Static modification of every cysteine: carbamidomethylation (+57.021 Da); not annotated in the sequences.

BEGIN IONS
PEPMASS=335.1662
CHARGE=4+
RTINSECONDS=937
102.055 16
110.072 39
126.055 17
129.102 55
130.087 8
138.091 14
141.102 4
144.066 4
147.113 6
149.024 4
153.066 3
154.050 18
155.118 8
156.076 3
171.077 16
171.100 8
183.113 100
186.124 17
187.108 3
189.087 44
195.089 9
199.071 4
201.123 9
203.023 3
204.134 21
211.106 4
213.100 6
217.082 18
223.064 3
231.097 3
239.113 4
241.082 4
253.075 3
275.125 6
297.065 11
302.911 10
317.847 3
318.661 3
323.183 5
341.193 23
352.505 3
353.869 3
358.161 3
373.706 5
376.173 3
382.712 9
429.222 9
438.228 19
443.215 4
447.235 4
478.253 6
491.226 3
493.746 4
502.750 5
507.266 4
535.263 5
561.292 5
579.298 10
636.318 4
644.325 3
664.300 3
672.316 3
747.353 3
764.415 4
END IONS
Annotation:
ion	m/z
y1 +K	147.11
y2 +G	204.13
y3 +H	341.19
y3²⁺	171.10
y4 +H	478.25
y5 +T	579.30
y7 +GK	764.42
y7²⁺	382.71
y8²⁺ +E	447.24
y1-H2O	129.10
y1-NH3	130.09
y2-H2O	186.12
y2-NH3	187.11
y3-H2O	323.18
y5-H2O	561.29
y7-H2O²⁺	373.71
y8-H2O²⁺	438.23
y9-H2O²⁺	502.75
b2-H2O	211.11
a1	102.06
a2	201.12
int THH-H2O	358.16
int THH	376.17
imm. H	110.07
Top candidate: EVSEEGKTHHGK [99%]
Modifications: none
Monoisotopic mass: 1336.6371 Da
Mass error: -1.1 ppm
Matched intensity: 43%
Backbone bonds with an ion: 7 of 11
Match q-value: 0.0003
From protein: Aquaporin PIP2-7 (PIP2-7, P93004)
Protein positions: 4-15
Taxon: Arabidopsis thaliana
Observed mass: 1336.636 Da
Residues whose order the peaks leave open: E1-E4, G6-K7

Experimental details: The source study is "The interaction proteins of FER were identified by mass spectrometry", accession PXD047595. Source species: Arabidopsis thaliana. Conditions of this sample: genotype: FER-GFP transgenic; treatment: FER-GFP pull-down. The protein sample was treated with trypsin for digestion. Recorded with HCD fragmentation (instrument: Q Exactive Plus).